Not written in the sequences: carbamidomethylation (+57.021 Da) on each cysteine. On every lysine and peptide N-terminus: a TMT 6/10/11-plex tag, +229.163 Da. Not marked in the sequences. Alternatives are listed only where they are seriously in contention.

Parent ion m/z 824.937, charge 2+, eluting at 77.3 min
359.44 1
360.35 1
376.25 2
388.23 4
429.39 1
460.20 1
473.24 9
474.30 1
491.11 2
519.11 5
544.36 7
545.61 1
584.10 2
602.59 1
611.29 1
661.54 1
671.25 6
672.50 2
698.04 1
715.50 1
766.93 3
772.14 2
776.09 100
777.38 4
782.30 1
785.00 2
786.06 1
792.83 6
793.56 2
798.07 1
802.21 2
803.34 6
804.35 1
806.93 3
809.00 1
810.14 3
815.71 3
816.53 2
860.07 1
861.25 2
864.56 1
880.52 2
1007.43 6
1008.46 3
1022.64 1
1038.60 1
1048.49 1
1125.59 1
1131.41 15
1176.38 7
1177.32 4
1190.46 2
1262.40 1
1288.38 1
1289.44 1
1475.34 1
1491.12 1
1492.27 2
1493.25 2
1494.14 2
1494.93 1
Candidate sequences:
1. MYSSYSVEPK (0.90)
Molecular formula: C69[13C]8H119N13[15N]2O22S; Monoisotopic mass: 1647.8584 Da; Explained intensity: 9%; Cleavages seen: 1 of 9; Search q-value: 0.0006; From protein: Nucleoporin NDC1 (Ndc1, Q8VCB1); Species: Mus musculus
Fragment ions: {"473.24": "y(2)", "474.30": "y(2) iso1", "815.71": "precursor-H2O²⁺", "1176.38": "b(8)", "1177.32": "b(8) iso1"}

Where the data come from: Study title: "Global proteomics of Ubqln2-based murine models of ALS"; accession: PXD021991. Species in the dataset: Homo sapiens and Mus musculus. The sample: material: hippocampus; tmt channels: Ubqln2 knockout and wild type littermates mixed; method: TMT10-plex SPS-MS3, Orbitrap Fusion; fraction: 10. Digestion protease: trypsin. How were the ions fragmented? By CID. Expect fragment mass errors of up to 0.5 m/z.